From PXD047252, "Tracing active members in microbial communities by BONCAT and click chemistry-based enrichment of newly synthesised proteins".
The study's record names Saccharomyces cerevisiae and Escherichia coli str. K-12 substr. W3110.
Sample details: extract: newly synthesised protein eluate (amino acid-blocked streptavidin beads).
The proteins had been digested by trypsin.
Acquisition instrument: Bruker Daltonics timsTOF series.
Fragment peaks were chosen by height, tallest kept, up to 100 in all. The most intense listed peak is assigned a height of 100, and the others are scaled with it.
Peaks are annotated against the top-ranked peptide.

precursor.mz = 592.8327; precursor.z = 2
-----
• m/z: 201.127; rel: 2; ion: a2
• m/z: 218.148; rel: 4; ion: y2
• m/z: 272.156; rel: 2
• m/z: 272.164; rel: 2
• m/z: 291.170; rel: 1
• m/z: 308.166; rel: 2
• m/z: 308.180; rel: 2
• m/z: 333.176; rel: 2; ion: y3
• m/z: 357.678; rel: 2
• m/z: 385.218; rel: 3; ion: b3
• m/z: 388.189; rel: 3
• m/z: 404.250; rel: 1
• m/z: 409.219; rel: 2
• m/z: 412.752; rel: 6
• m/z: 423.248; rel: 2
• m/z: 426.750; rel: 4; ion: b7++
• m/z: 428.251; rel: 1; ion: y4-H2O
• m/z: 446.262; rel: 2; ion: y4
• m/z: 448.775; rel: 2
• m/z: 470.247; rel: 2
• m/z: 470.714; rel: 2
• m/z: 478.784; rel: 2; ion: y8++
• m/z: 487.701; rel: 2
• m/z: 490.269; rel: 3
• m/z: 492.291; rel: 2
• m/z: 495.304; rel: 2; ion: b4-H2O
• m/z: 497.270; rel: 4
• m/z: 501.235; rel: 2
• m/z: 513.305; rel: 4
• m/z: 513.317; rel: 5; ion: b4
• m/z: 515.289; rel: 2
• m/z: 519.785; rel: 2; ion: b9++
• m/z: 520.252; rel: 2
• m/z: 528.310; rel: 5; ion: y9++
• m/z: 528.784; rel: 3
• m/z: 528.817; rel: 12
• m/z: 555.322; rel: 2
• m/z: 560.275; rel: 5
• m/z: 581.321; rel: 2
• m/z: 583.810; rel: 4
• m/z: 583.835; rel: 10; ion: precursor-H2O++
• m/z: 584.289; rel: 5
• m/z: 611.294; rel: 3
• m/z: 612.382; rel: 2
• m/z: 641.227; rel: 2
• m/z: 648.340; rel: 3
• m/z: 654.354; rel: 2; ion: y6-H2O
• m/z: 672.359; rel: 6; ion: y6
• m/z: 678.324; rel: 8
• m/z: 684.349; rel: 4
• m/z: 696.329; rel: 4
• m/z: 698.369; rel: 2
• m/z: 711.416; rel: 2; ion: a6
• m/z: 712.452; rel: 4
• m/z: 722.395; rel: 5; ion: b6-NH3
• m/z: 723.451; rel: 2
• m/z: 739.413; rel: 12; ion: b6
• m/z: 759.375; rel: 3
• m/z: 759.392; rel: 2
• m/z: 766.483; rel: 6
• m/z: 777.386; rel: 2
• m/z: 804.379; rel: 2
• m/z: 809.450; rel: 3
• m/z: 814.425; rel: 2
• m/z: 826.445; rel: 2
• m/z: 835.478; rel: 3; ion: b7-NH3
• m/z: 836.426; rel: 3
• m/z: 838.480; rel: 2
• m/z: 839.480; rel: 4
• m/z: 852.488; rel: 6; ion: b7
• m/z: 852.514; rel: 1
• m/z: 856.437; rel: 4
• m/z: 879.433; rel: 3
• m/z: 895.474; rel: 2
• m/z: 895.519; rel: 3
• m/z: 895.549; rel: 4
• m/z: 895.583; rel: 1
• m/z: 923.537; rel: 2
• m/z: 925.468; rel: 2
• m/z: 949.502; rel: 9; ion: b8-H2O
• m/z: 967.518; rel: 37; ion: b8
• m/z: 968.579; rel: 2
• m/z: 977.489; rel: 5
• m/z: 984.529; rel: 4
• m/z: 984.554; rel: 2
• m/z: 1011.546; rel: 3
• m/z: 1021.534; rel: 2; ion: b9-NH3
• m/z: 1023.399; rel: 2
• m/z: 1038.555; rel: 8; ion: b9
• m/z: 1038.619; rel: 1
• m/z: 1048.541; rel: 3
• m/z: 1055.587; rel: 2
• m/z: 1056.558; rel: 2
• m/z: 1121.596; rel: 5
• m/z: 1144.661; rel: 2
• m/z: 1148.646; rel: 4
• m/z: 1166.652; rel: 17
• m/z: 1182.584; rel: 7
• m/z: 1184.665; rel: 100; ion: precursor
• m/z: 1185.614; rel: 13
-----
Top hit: EVRKPELDAK (prob. 0.99)
PTMs: none
Theoretical neutral mass: 1183.6561 Da
Share of listed intensity explained: 49%
Backbone bonds with an ion: 8 of 9
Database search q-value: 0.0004
Protein match: Small ribosomal subunit protein uS3 (rpsC, P0A7V5)
Measured neutral mass: 1183.651 Da
Specificity: one end was not made by the enzyme
Order taken from the database: P5-E6